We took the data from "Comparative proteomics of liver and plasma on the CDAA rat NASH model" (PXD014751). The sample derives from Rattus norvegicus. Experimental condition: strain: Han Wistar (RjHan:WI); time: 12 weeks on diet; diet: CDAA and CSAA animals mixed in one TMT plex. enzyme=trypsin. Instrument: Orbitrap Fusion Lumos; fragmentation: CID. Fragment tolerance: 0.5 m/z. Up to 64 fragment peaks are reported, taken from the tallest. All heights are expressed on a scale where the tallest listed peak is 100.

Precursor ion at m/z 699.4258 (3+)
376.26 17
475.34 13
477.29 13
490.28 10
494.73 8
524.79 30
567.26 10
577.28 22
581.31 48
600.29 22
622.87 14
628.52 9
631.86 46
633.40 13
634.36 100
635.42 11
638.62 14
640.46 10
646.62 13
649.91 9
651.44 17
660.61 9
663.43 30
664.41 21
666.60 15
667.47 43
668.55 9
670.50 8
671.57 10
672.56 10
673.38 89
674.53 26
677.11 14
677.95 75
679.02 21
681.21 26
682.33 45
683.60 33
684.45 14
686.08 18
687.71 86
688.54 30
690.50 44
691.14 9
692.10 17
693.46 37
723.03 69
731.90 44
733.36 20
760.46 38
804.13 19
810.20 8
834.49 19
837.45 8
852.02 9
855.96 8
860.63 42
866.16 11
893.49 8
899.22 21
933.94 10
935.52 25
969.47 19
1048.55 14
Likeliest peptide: [TMT6plex]-K[TMT6plex]FTNVLTTVGSNK[TMT6plex], firm, 98%
Elemental formula: C86[13C]12H165N20[15N]3O26
Calculated monoisotopic mass: 2095.2610 Da
Intensity explained: 35%
Measured neutral mass: 2095.256 Da
Stretches of unproven order: K1-N4, V5-L6
Fragment ions:
m/z 634.36: y4+
m/z 581.31: b6++
m/z 631.86: b7++ or y10++
m/z 682.33: b8++ or y11++
m/z 731.90: b9++
m/z 760.46: b10++
m/z 693.46: p-H2O+++
m/z 524.79: y8++ or b5++
m/z 935.52: y7+
m/z 577.28: y3+
m/z 733.36: y5+
m/z 834.49: y6+
m/z 804.13: b11++
m/z 376.26: y1+
m/z 1048.55: y8+ or b5+
m/z 475.34: b4++
m/z 635.42: y4+ isotope
m/z 490.28: y2+